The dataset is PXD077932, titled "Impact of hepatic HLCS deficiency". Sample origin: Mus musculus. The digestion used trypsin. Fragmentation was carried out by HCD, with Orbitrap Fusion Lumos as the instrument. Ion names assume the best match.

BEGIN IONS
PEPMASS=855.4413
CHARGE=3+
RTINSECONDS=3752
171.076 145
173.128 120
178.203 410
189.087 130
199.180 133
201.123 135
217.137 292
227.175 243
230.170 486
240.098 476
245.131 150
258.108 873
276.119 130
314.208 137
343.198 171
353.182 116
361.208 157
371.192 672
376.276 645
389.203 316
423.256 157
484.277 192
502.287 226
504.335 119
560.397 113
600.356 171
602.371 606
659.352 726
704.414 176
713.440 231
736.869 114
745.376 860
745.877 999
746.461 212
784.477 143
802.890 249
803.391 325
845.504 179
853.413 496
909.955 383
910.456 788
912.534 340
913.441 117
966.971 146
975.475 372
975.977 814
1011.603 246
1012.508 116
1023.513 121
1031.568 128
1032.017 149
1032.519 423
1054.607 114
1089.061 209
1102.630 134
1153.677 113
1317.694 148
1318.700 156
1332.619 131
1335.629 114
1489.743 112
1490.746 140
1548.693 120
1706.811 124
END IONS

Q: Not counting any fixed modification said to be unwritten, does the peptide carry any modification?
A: Yes. Modification(s): a TMT 6/10/11-plex tag on K22.

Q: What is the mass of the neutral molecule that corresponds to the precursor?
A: The expression (m/z − 1.00728) × 3 evaluates to 2563.302 Da.

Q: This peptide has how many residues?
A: A total of 22 residues.

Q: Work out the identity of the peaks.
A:
  376.276 y1
  602.371 y3
  845.504 y5
  423.256 y5^2
  1031.568 y7
  1317.694 y10
  659.352 y10^2
  1489.743 y12
  745.376 y12^2
  802.890 y13^2
  853.413 y14^2
  909.955 y15^2
  975.475 y16^2
  1032.017 y17^2
  189.087 b2
  276.119 b3
  389.203 b4
  502.287 b5
  736.869 y12-NH3^2
  966.971 y16-NH3^2
  1023.513 y17-NH3^2
  171.076 b2-H2O
  258.108 b3-H2O
  371.192 b4-H2O
  484.277 b5-H2O
  361.208 a4
  173.128 int. SI-CO
  199.180 int. II-CO
  201.123 int. SI
  217.137 int. IM-CO
  227.175 int. II
  245.131 int. IM
  314.208 int. SII
  230.170 intact tag
  745.877 y12^2 M+1
  803.391 y13^2 M+1
  910.456 y15^2 M+1
  975.977 y16^2 M+1
  1318.700 y10 M+1
  1490.746 y12 M+1

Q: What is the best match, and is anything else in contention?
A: STSIIIMLTDGDANTGESRPEK[+229.1629] 0.99

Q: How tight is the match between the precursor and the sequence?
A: By calculation the m/z is 855.4407, which means an error of +0.7 ppm.

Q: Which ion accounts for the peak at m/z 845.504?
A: m/z 845.504 is due to y5, that is, the last 5 residues (SRPEK), charge 1+.

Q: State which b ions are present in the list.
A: b2, b3, b4 and b5.